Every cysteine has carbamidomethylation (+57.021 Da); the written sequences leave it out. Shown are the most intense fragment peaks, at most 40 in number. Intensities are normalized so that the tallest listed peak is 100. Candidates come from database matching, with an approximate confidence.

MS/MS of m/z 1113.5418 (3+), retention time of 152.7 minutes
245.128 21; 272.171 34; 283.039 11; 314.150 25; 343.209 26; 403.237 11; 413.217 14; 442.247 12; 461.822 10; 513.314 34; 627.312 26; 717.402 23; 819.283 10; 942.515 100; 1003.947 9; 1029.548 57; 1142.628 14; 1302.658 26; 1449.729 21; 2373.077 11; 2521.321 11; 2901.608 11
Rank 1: DVPFSVPDTITTWETEAFCLSPQGFGLAPR - 0.90
Mods: only the fixed ones
Elemental formula: C152H224N36O47S
Precursor error: +2.1 ppm
Bonds covered: 9 of 29
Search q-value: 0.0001
Species: Sparus aurata
Neutral mass: 3337.604 Da
Labelled peaks: 245.128: int(PF), 272.171: y2, 343.209: y3, 513.314: y5, 627.312: b6-H2O, 717.402: y7, 942.515: y9, 1029.548: y10, 1142.628: y11, 1302.658: y12, 1449.729: y13

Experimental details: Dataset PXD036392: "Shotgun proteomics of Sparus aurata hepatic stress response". Sample: Sparus aurata. Recorded for this sample: material: liver; trial: net handling; time: 45 days. For digestion, trypsin was used. The peptides were measured on Q Exactive.